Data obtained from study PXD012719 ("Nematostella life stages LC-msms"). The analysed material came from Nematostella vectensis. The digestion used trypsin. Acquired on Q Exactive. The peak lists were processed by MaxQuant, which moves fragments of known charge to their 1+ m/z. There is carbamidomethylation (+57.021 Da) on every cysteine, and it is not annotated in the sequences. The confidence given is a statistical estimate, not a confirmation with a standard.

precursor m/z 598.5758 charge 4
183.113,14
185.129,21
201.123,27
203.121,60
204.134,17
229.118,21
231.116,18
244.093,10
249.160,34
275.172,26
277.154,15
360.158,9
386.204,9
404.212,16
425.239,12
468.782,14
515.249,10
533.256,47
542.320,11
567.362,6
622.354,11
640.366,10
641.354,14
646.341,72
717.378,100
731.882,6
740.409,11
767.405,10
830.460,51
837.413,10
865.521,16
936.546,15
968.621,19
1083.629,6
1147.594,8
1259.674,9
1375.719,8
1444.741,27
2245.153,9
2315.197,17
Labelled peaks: 204.134 y2, 275.172 y3, 404.212 y4, 533.256 y5, 646.341 y6, 717.378 y7, 830.460 y8, 277.154 b2, 1375.719 b12, 731.882 b13(2+), 2245.153 b21, 386.204 y4-18, 515.249 y5-18, 1444.741 b13-18, 249.160 a2, 185.129 internal LA, 201.123 internal ID-28, 229.118 internal ID, 244.093 internal NE, 425.239 internal PVID
Leading candidate: LYNEGFVKPVIDSVLALEEAGK, very strong, 99%
Mods: none; Chemical formula: C110H175N25O34; Calculated monoisotopic mass: 2390.2733 Da; Precursor error: +0.3 ppm; Intensity explained: 65%; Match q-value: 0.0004; From protein: Enoyl reductase (ER) domain-containing protein (NEMVEDRAFT_v1g86996, A7RMP3); Taxon: Nematostella vectensis